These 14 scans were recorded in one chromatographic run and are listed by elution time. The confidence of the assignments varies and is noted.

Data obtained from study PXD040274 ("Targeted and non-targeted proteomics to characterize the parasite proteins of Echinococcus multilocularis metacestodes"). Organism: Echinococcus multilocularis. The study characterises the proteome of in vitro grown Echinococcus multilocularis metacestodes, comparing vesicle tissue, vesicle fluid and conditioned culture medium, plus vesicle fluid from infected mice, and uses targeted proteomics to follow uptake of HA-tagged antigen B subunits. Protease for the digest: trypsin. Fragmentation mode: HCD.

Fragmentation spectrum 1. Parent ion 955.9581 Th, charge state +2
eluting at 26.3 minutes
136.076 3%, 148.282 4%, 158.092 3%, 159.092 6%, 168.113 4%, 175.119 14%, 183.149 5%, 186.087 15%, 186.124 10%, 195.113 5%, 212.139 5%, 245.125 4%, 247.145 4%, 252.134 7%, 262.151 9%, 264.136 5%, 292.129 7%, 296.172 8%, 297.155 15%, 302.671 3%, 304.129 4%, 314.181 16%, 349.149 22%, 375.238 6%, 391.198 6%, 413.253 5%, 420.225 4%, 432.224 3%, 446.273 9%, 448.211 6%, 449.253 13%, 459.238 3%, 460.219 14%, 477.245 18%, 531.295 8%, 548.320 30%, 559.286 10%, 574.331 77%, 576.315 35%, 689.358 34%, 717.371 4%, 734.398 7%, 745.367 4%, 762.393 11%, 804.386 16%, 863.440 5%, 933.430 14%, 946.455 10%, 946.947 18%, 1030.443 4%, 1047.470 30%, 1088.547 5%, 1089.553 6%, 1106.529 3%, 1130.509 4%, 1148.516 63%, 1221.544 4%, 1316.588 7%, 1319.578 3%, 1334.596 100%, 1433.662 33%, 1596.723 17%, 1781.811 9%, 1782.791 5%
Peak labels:
y1	175.119
y2	262.151
y3	375.238
y4	446.273
y6	574.331
y7	689.358
y8	804.386
y9	933.430
y10	1047.470
y11	1148.516
y12	1334.596
y13	1433.662
y14	1596.723
y16	1781.811
b2	186.124
b3	314.181
b4	477.245
b5	576.315
b6	762.393
b7	863.440
b9	1106.529
b10	1221.544
y1-NH3	158.092
y2-NH3	245.125
y10-NH3	1030.443
y11-H2O	1130.509
y12-H2O	1316.588
b2-H2O	168.113
b3-H2O	296.172
b3-NH3	297.155
b4-H2O	459.238
b4-NH3	460.219
b5-NH3	559.286
b6-NH3	745.367
a4	449.253
a5	548.320
a6	734.398
prec-H2O++	946.455
prec-NH3++	946.947
internal-GQ	186.087
internal-QY-CO	264.136
internal-QY	292.129
internal-GQY	349.149
internal-QYV	391.198
immonium Y	136.076
immonium W	159.092
First choice: KGQYVWTNEDDGAALSR isolated at M+1 [secure]
Chemical formula: C82H124N24O29
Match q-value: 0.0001

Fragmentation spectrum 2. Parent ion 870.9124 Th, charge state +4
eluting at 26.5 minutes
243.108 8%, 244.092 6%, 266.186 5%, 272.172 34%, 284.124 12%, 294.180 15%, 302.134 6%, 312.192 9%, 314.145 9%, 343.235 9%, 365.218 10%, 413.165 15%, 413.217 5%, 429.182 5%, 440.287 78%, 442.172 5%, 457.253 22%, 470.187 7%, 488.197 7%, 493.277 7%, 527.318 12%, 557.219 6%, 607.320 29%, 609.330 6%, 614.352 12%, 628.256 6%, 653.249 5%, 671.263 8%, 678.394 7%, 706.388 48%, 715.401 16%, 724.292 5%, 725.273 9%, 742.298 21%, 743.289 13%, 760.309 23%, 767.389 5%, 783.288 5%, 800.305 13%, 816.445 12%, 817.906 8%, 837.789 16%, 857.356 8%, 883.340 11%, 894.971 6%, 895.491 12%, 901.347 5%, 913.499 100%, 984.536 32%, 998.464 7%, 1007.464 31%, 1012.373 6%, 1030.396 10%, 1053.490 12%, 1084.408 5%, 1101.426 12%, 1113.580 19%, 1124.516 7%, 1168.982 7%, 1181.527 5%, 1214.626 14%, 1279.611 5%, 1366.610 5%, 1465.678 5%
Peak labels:
y3	343.235
y4	440.287
y5	527.318
y6	614.352
y7	715.401
y8	816.445
y9	913.499
y9++	457.253
y10	984.536
y11	1113.580
y12	1214.626
y20++	1007.464
b3	302.134
b5	488.197
b8	760.309
b9	857.356
b11	1053.490
b12	1124.516
b13	1181.527
b15	1366.610
b16	1465.678
y9-H2O	895.491
y20-H2O++	998.464
b3-H2O	284.124
b5-H2O	470.187
b7-H2O	628.256
b8-H2O	742.298
b8-NH3	743.289
internal-GAN	243.108
internal-NE	244.092
internal-PPV	294.180
internal-AGAN	314.145
internal-PPVA	365.218
internal-PEGE	413.165
internal-PPVAGA	493.277
internal-PEGEGS	557.219
First choice: TAEGEGTNPPVAGANVPEGEGSNETEAPTTSSPPVK isolated at M+2 [secure]
Chemical formula: C144H228N40O60
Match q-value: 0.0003

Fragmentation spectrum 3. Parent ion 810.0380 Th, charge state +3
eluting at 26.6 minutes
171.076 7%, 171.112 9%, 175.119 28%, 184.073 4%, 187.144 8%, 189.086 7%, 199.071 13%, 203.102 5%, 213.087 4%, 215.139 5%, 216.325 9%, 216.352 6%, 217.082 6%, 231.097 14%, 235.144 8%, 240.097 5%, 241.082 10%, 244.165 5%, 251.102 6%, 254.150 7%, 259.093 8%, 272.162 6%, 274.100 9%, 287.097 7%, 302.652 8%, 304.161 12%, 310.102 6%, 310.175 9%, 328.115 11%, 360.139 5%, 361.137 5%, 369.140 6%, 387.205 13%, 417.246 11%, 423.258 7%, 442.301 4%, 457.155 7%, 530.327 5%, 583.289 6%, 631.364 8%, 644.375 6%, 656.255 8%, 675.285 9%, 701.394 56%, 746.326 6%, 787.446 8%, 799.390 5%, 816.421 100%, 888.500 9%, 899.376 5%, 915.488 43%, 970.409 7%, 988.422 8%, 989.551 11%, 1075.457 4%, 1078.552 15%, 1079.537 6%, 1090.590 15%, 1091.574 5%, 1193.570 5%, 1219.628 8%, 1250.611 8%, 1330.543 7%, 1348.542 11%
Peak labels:
y1	175.119
y2	304.161
y3	417.246
y4	530.327
y5	644.375
y6	701.394
y7	816.421
y8	915.488
y9	1078.552
y10	1193.570
y11	1250.611
b2	217.082
b9	988.422
b10	1075.457
b13	1348.542
y7-NH3	799.390
b2-H2O	199.071
b3-H2O	328.115
b4-H2O	457.155
b6-H2O	656.255
b8-H2O	899.376
b9-H2O	970.409
b13-H2O	1330.543
a2	189.086
internal-EE-CO	231.097
internal-EE-H2O	241.082
internal-EE	259.093
internal-DGN	287.097
internal-STGD	361.137
First choice: ESEEQAKDASTGDYVDGNLIER isolated at M+2 [secure]
Chemical formula: C99H156N28O43
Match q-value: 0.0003

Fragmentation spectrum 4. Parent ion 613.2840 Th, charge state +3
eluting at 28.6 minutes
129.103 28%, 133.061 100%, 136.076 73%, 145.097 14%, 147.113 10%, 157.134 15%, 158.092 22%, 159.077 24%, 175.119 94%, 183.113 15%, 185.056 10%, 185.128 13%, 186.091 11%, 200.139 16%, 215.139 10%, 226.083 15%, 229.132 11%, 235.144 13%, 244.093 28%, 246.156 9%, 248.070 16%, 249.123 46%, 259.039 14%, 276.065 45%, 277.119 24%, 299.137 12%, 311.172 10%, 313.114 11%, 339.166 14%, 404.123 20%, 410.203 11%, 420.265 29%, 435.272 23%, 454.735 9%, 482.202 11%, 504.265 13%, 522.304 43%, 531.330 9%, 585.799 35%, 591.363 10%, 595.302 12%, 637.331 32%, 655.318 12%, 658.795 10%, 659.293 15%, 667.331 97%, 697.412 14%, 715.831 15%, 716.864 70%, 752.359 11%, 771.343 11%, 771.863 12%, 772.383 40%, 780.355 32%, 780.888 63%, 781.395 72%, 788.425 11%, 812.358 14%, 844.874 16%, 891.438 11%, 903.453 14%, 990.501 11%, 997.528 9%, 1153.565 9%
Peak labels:
y1	175.119
y2	246.156
y4	522.304
y5	637.331
y6	752.359
y7++	454.735
y8++	504.265
y9++	585.799
y10++	667.331
y11++	716.864
y12++	780.888
b2	276.065
b3	404.123
y1-NH3	158.092
y2-NH3	229.132
y7-NH3	891.438
y8-NH3	990.501
y9-NH3	1153.565
y12-NH3++	772.383
a2	248.070
internal-IA-CO	157.134
internal-IA	185.128
immonium Y	136.076
y12++ isotope	781.395
First choice: DC[Carbamidomethyl]QVYYVRDDYIAR isolated at M+2 [secure]
Chemical formula: C80H118N22O26S
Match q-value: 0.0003

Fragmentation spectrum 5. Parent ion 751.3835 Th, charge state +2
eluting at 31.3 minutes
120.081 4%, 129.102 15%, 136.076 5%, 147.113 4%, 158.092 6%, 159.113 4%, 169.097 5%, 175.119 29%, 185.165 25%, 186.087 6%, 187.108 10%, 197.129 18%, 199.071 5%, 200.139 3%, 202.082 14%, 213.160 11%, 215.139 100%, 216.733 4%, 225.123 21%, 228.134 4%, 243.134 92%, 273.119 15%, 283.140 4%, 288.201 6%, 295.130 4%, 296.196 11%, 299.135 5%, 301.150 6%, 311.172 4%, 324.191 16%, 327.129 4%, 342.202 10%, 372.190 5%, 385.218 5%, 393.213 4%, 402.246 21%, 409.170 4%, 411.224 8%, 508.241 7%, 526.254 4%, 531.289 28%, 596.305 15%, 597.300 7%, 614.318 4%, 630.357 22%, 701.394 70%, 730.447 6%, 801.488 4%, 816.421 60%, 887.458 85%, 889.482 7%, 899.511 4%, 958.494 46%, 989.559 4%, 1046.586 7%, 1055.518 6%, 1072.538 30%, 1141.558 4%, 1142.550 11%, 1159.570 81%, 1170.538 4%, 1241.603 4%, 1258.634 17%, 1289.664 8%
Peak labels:
y1	175.119
y2	288.201
y3	402.246
y4	531.289
y5	630.357
y6	701.394
y7	816.421
y8	887.458
y9	958.494
y10	1072.538
y11	1159.570
y12	1258.634
b2	243.134
b3	342.202
b6	614.318
y1-NH3	158.092
y3-NH3	385.218
y10-NH3	1055.518
y11-H2O	1141.558
y11-NH3	1142.550
y12-NH3	1241.603
b2-H2O	225.123
b3-H2O	324.191
b4-H2O	411.224
b5-NH3	526.254
b6-H2O	596.305
a2	215.139
internal-VS-CO	159.113
internal-VS-H2O	169.097
internal-LV-CO	185.165
internal-NA	186.087
internal-VS	187.108
internal-NI-CO	200.139
internal-SN	202.082
internal-LV	213.160
internal-NI	228.134
internal-SNA	273.119
internal-VSN-H2O	283.140
internal-VSN	301.150
internal-VSNA	372.190
First choice: ELVSNAADAVENIR isolated at M+1 [probable]
Chemical formula: C62H105N19O24
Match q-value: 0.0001

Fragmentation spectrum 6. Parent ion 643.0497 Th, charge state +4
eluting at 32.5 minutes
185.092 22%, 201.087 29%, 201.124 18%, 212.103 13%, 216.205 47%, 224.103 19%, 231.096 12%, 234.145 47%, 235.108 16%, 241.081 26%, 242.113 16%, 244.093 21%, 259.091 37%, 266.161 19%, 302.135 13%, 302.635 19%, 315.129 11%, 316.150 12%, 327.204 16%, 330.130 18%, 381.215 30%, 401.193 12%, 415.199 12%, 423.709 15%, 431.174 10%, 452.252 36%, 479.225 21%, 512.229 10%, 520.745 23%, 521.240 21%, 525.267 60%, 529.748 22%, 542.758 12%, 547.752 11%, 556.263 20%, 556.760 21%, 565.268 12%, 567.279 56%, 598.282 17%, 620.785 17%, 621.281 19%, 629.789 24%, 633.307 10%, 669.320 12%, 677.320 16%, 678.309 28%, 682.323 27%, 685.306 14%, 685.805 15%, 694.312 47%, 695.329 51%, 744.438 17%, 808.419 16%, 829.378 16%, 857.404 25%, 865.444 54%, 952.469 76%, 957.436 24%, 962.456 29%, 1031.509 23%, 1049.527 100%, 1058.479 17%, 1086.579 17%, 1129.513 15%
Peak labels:
y2	234.145
y3	381.215
y4	452.252
y6	695.329
y7	808.419
y8	865.444
y9	952.469
y10	1049.527
y10++	525.267
b2	266.161
b5	567.279
b6	682.323
b7	829.378
b7++	415.199
b8	957.436
b8++	479.225
b9	1058.479
b9++	529.748
b10	1129.513
b10++	565.268
b11++	629.789
b12++	694.312
y6-H2O	677.320
y6-NH3	678.309
y10-H2O	1031.509
b9-H2O++	520.745
b9-NH3++	521.240
b10-H2O++	556.263
b10-NH3++	556.760
b11-H2O++	620.785
b11-NH3++	621.281
b12-H2O++	685.306
b12-NH3++	685.805
internal-PS	185.092
internal-EA	201.087
internal-PSG-H2O	224.103
internal-TE	231.096
internal-FS	235.108
internal-EE-H2O	241.081
internal-PSG	242.113
internal-QD	244.093
internal-EE	259.091
internal-TEA	302.135
internal-QDA	315.129
internal-AEE	330.130
internal-TAEE	431.174
internal-PSGLQD	598.282
First choice: HKTEADFQTAEEMPSGLQDAFSK isolated at M+2 [secure]
Chemical formula: C110H167N29O40S
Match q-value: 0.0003

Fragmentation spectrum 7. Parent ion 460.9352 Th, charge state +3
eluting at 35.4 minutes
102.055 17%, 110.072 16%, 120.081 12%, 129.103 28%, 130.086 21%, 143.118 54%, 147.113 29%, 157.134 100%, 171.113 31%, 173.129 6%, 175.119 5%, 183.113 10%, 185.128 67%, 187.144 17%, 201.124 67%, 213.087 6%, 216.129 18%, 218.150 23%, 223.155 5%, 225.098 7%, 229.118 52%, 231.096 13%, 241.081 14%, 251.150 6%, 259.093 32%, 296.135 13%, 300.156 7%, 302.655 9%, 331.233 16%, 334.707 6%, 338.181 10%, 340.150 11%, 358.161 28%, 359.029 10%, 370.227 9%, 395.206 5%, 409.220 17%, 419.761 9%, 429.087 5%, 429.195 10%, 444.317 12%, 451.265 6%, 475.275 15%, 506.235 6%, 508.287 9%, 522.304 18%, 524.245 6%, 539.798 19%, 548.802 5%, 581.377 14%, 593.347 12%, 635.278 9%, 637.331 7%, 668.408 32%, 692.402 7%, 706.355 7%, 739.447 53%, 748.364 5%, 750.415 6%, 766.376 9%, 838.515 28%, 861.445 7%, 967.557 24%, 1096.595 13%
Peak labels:
y1	147.113
y2	218.150
y3	331.233
y4	444.317
y5	581.377
y6	668.408
y6++	334.707
y7	739.447
y7++	370.227
y8	838.515
y8++	419.761
y9	967.557
y10	1096.595
y10++	548.802
b2	185.128
y1-H2O	129.103
y1-NH3	130.086
y2-NH3	201.124
y9-H2O++	475.275
y10-H2O++	539.798
a2	157.134
internal-AV-CO	143.118
internal-AV	171.113
internal-HI-CO	223.155
internal-SH	225.098
internal-VE	229.118
internal-EE-CO	231.096
internal-EE-H2O	241.081
internal-HI	251.150
internal-EE	259.093
internal-ASH	296.135
internal-AVE	300.156
internal-SHI	338.181
internal-VEE-H2O	340.150
internal-VEE	358.161
internal-VASH	395.206
internal-ASHI	409.220
internal-AVEE	429.195
internal-SHIL	451.265
immonium E	102.055
immonium H	110.072
First choice: LAVEEVASHILAK isolated at M+1 [secure]
Chemical formula: C62H106N16O19
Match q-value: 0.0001

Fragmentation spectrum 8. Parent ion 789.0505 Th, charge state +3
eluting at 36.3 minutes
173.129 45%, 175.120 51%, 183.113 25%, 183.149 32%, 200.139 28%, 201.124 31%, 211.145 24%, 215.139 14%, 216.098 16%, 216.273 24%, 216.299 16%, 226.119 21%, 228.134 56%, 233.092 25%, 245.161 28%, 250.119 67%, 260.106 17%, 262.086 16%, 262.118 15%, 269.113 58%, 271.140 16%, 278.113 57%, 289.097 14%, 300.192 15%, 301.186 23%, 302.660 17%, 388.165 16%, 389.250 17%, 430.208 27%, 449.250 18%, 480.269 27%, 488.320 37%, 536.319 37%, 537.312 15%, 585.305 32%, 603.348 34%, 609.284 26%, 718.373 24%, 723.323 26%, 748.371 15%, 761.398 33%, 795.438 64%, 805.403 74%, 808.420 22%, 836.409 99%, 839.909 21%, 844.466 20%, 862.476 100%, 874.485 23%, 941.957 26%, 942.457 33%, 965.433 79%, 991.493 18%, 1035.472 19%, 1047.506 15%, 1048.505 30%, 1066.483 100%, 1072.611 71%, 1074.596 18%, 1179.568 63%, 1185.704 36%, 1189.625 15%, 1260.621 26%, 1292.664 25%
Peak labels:
y2	269.113
b3	228.134
b4	388.165
b7	723.323
b8	836.409
b16++	839.909
b18++	941.957
b19++	991.493
b20++	1048.505
a3	200.139
b18++ isotope	942.457
First choice: GAVC[Carbamidomethyl]PTHLPKPGFQMGFGVNYS isolated at M+1 [probable]
Chemical formula: C107H158N28O29S2
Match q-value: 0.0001

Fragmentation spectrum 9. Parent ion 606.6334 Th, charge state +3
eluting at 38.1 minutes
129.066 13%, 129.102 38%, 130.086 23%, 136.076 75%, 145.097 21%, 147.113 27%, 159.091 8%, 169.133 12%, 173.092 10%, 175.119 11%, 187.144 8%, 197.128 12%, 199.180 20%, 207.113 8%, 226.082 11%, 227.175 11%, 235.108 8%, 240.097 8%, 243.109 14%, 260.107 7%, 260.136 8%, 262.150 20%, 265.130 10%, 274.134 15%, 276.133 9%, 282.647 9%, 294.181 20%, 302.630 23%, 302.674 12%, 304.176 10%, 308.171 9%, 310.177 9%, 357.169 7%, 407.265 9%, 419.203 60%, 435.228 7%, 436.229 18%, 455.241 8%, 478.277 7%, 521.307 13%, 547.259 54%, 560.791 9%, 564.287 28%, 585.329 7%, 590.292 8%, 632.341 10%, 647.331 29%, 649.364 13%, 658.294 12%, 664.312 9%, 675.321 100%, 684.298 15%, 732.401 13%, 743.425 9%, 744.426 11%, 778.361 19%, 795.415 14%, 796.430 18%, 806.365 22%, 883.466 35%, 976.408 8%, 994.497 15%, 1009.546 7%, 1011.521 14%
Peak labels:
y1	147.113
y2	294.181
y3	407.265
y4	521.307
y5	649.364
y6	796.430
y7	883.466
y8	1011.521
b2	304.176
b3	419.203
b4	547.259
b4++	274.134
b5	675.321
b6	806.365
y1-H2O	129.102
y1-NH3	130.086
y5-NH3	632.341
y8-NH3	994.497
b4-H2O++	265.130
b5-NH3	658.294
a6	778.361
internal-SF-CO	207.113
internal-SF	235.108
internal-QN	243.109
internal-QM	260.107
internal-FQ	276.133
First choice: RFDQQMQSFQNLFK isolated at M+1 [secure]
Chemical formula: C81H121N23O23S
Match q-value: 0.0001

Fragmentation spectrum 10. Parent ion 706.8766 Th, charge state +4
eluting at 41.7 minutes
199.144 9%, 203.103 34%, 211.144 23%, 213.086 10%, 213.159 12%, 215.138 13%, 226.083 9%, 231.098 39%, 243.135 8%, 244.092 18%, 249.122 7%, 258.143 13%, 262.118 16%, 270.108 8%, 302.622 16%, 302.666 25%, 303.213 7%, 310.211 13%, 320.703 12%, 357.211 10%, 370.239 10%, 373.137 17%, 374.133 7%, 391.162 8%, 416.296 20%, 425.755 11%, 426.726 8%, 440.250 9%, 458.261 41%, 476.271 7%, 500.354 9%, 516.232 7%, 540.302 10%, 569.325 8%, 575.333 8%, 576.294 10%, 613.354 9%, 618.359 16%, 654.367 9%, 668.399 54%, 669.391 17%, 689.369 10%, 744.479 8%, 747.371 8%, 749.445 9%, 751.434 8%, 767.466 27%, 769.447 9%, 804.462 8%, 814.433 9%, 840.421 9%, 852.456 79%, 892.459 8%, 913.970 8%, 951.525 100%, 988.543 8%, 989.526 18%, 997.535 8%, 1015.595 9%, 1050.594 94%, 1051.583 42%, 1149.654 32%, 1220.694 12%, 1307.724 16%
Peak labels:
y2	303.213
y3	416.296
y5	618.359
y7	852.456
y7++	426.726
y8	951.525
y8++	476.271
y9	1050.594
y10	1149.654
y10++	575.333
y11	1220.694
y12	1307.724
y12++	654.367
y15++	840.421
y16++	913.970
b2	231.098
b4	458.261
b6	668.399
b7	767.466
b2-H2O	213.086
b4-H2O	440.250
b7-H2O	749.445
b8-H2O++	425.755
a2	203.103
internal-VV	199.144
internal-PL	211.144
internal-LV	213.159
internal-NE-H2O	226.083
internal-NE	244.092
internal-EK	258.143
internal-FN	262.118
internal-VPL	310.211
internal-EKV	357.211
internal-NEE	373.137
internal-EFN	391.162
internal-PLVTE	540.302
First choice: TEKVPLVTEFNEESAVVVFSSDIKR isolated at M+1 [secure]
Chemical formula: C126H203N31O42
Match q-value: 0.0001

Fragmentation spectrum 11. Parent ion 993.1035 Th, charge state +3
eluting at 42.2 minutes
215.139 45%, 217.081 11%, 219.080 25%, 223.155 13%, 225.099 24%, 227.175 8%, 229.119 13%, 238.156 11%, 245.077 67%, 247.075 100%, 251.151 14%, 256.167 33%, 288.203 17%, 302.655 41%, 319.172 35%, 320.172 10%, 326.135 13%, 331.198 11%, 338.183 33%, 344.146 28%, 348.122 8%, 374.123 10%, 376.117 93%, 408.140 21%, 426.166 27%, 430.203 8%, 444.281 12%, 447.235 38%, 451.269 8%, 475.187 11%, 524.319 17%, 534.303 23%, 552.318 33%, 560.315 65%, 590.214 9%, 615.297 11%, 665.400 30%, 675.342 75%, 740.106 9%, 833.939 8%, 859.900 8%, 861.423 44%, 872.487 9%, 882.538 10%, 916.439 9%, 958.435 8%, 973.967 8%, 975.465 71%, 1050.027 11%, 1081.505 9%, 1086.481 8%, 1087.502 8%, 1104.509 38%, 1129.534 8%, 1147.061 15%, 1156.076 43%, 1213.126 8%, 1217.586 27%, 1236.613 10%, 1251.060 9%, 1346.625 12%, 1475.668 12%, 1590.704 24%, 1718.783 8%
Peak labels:
y3	319.172
y4	447.235
y5	560.315
y6	675.342
y7	861.423
y8	975.465
y9	1104.509
y10	1217.586
y11	1346.625
y12	1475.668
y13	1590.704
y14	1718.783
y14++	859.900
y15++	916.439
y16++	973.967
y20++	1251.060
b2	247.075
b3	376.117
b4	475.187
b5	590.214
y4-NH3	430.203
y8-NH3	958.435
a2	219.080
a3	348.122
internal-DE-CO	217.081
internal-EV	229.119
internal-DE	245.077
internal-DEV-H2O	326.135
internal-DEV	344.146
internal-DEY	408.140
internal-YFD	426.166
First choice: MDEVDEYFDLKDEELENWDIQGSR isolated at M+2 [secure]
Chemical formula: C128H187N31O49S
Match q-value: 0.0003

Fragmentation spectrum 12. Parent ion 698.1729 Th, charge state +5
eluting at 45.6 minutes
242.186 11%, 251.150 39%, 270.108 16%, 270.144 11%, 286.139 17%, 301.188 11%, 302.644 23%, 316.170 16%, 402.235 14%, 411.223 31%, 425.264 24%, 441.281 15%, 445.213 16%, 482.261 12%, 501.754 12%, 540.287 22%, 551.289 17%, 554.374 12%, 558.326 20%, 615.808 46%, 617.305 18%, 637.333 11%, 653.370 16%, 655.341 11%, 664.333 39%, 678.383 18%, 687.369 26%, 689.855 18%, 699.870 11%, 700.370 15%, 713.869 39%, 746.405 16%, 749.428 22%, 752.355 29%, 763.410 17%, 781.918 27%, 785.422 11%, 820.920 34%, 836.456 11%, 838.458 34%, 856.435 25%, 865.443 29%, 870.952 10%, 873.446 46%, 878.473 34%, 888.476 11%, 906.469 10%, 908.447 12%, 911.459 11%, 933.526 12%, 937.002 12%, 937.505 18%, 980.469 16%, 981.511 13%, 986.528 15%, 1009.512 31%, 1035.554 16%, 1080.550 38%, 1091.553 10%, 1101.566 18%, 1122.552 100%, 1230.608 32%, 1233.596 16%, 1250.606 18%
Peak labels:
y3	425.264
y4	540.287
y5	653.370
y7	911.459
y9	1122.552
y10	1250.606
y11++	689.855
y12++	746.405
y13++	781.918
y14++	838.458
y18+++	687.369
b2	251.150
b6	637.333
b7	752.355
b8++	445.213
b9++	501.754
b10	1101.566
b10++	551.289
b11	1230.608
b11++	615.808
b12++	664.333
b13++	713.869
b14++	763.410
b15++	820.920
b16++	856.435
y10-NH3	1233.596
y10-NH3++	617.305
internal-IK	242.186
internal-VDA	286.139
internal-PVVD	411.223
internal-AIKQ	441.281
internal-PVVDA	482.261
First choice: LHSDLADHLVEPVVDAVLAIKQPNEELDLHR isolated at M+1 [secure]
Chemical formula: C154H249N43O49
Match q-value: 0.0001

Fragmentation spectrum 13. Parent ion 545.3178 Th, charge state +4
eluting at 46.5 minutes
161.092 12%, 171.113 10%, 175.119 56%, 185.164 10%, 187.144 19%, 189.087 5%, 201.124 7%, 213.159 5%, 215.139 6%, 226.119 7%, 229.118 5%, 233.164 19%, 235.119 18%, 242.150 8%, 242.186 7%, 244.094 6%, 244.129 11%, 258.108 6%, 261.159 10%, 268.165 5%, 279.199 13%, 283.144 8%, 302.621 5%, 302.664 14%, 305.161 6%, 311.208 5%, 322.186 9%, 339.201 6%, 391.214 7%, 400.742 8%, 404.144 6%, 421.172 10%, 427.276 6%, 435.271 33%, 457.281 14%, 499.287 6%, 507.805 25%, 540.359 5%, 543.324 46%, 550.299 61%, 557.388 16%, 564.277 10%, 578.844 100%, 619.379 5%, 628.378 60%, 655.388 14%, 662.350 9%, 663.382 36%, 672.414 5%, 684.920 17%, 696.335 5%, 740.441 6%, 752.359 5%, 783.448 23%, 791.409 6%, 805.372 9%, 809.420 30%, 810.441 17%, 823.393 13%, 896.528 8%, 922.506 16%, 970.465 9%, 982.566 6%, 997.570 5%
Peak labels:
y1	175.119
y4	557.388
y4++	279.199
y5	672.414
y6++	400.742
y7++	457.281
y8++	507.805
y9++	543.324
y10++	578.844
y11++	628.378
y12++	684.920
b2	242.186
b4	499.287
b5	662.350
b6	809.420
b7	922.506
y3-NH3	427.276
y4-NH3	540.359
y5-NH3	655.388
y6-NH3	783.448
y7-NH3	896.528
y8-NH3	997.570
y11-H2O++	619.379
b6-H2O	791.409
internal-VA	171.113
internal-LV-CO	185.164
internal-TI-CO	187.144
internal-DI-CO	201.124
internal-LV	213.159
internal-TI	215.139
internal-AAT-H2O	226.119
internal-DI	229.118
internal-FL-CO	233.164
internal-IQ	242.150
internal-QD	244.094
internal-AAT	244.129
internal-QE	258.108
internal-FL	261.159
internal-QEY	421.172
First choice: LKQEYFLVAATIQDIIRR isolated at M+1 [uncertain] or LKQEYFLVAATLQDIIRR isolated at M+1 [uncertain]
Leucine and isoleucine cannot be told apart here.

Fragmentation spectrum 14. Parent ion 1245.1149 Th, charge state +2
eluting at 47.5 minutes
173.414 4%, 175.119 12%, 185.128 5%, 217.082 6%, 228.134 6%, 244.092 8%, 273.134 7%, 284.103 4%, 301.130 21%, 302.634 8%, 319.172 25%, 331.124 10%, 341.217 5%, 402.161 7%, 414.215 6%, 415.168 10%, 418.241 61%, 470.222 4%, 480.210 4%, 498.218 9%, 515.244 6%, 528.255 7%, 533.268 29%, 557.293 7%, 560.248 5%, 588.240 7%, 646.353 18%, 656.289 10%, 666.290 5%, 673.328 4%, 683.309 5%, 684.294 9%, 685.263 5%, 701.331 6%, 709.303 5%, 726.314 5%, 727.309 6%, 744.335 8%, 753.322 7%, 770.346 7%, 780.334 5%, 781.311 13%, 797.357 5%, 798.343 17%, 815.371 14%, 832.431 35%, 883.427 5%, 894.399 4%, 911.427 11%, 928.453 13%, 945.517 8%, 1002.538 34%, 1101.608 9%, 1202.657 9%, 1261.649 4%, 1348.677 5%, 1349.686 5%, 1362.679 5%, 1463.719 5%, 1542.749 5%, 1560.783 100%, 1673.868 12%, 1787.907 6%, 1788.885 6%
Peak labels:
y1	175.119
y3	319.172
y4	418.241
y5	533.268
y6	646.353
y7	832.431
y8	945.517
y9	1002.538
y10	1101.608
y11	1202.657
y12	1362.679
y13	1463.719
y14	1560.783
y15	1673.868
y16	1787.907
b2	185.128
b5	515.244
b6	701.331
b7	815.371
b8	928.453
y12-NH3++	673.328
b5-NH3	498.218
b6-H2O	683.309
b6-NH3	684.294
b7-H2O	797.357
b7-NH3	798.343
b8-NH3	911.427
internal-SE	217.082
internal-NL	228.134
internal-EN	244.092
internal-NW-CO	273.134
internal-NW	301.130
internal-SEN	331.124
internal-ASEN	402.161
internal-WNL	414.215
internal-NWNL	528.255
First choice: IASENWNLPTC[Carbamidomethyl]TVGLWIDVGSR isolated at M+1 [secure]
Chemical formula: C110H170N30O34S
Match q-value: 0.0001